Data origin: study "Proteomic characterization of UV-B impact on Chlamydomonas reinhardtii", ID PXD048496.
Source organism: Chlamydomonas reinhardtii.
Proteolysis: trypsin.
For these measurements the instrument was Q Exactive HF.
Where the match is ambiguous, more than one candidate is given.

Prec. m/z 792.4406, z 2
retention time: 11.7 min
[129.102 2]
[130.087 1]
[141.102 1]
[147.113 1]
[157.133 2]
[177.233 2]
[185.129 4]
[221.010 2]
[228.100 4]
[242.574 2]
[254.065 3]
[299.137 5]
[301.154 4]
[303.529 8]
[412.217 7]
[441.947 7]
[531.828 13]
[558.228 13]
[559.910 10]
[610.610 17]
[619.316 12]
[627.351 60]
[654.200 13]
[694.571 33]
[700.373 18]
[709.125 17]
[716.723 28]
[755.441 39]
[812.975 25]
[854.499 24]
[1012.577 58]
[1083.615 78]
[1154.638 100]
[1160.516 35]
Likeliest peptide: LASSAAASAVKPNTPAK
ID confidence: near certain, 99%
Chemical formula: C68H118N20O23
Precursor error: -0.8 ppm
Intensity explained: 61%
Bond coverage: 8 of 16
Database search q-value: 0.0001
Protein: NTF2 domain-containing protein (CHLRE_02g092400v5, A0A2K3E1D1)
Residues: 278-294
Organism: Chlamydomonas reinhardtii
Precursor neutral mass: 1582.867 Da
Residues the ladder does not order: L1-A2, S3-A5, S8-A9, P12-A16
Fragment matches: y1-H2O (129.102); y1-NH3 (130.087); y1 (147.113); a2 (157.133); b2 (185.129); b5-H2O (412.217); y6 (627.351); y15++ (700.373); y7 (755.441); y8 (854.499); y10 (1012.577); y11 (1083.615); y12 (1154.638)